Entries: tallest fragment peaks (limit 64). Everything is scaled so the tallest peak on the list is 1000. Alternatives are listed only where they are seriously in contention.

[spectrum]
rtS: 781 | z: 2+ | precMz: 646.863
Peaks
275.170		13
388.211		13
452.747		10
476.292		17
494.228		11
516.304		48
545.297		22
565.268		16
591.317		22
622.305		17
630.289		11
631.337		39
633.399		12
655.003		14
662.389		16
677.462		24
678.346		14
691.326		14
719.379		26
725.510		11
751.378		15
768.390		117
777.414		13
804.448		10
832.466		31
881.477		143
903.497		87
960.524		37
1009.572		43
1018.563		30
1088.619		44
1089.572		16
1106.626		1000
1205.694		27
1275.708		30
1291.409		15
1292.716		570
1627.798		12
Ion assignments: y3+ +AGK at 275.170, y5+ +QL at 516.304, y6+ +D at 631.337, y7+ +H at 768.390, y8+ +L at 881.477, y9+ +K at 1009.572, y10+ +P at 1106.626, y11+ +V at 1205.694, b6+ at 662.389, b7+ +D at 777.414, b9+ +QL at 1018.563, b10++ +A at 545.297, y7-NH3+ at 751.378, y10-H2O+ at 1088.619, prec+ at 1292.716, int. PKLH at 476.292, int. LHDQ at 494.228, int. PKLHD at 591.317, int. PKLHDQ at 719.379
Best candidate: SVPKLHDQLAGK [99%]
Elemental formula: C57H97N17O17
Backbone bonds with an ion: 9 of 11
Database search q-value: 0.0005
Measured neutral mass: 1291.711 Da

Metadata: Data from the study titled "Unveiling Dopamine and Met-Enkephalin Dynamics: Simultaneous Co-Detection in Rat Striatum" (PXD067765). Sampled organism(s): Rattus norvegicus. Experimental condition: material: striatal slice releasate; extract: C18 microbead capture. No protease step here; the peptides were measured undigested. Instrument of acquisition: timsTOF Pro 2.